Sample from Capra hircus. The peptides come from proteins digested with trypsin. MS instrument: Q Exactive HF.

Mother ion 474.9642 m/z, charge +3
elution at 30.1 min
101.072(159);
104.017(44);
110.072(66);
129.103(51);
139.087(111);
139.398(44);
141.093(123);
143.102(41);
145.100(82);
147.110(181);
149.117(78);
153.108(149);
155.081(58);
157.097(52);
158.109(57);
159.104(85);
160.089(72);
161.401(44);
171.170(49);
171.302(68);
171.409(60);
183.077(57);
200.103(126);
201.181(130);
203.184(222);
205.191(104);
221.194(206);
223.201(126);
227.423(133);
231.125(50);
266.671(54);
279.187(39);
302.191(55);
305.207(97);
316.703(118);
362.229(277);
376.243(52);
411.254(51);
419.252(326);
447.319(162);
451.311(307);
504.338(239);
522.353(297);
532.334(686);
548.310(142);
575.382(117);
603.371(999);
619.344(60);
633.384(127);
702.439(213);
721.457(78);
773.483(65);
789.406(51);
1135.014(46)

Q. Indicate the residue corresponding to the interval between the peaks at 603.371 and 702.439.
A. Gap of 99.068 observed, consistent with residue mass 99.068 for valine (V).

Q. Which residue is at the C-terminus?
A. K, lysine.

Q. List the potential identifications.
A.
  [iTRAQ8plex]-GGLAVAQAK[iTRAQ8plex] [0.99]

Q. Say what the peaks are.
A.
m/z 451.311: y1 +K[iTRAQ8plex]
m/z 522.353: y2 +A
m/z 721.457: y4 +AQ
m/z 362.229: b1 +[iTRAQ8plex]-G
m/z 419.252: b2 +G
m/z 532.334: b3 +L
m/z 603.371: b4 +A
m/z 702.439: b5 +V
m/z 773.483: b6 +A
m/z 633.384: y3-NH3
m/z 504.338: a3
m/z 200.103: int(AQ)
m/z 101.072: Q immonium
m/z 305.207: cleaved tag

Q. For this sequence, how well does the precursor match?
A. Calculated m/z 474.9678 implies an error of -7.6 ppm.

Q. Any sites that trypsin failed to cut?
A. No missed sites.

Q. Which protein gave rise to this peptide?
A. Treacle ribosome biosis factor 1 (TCOF1, A0A452DVG1), residues 739 to 747; number of other genes with the same peptide: 3.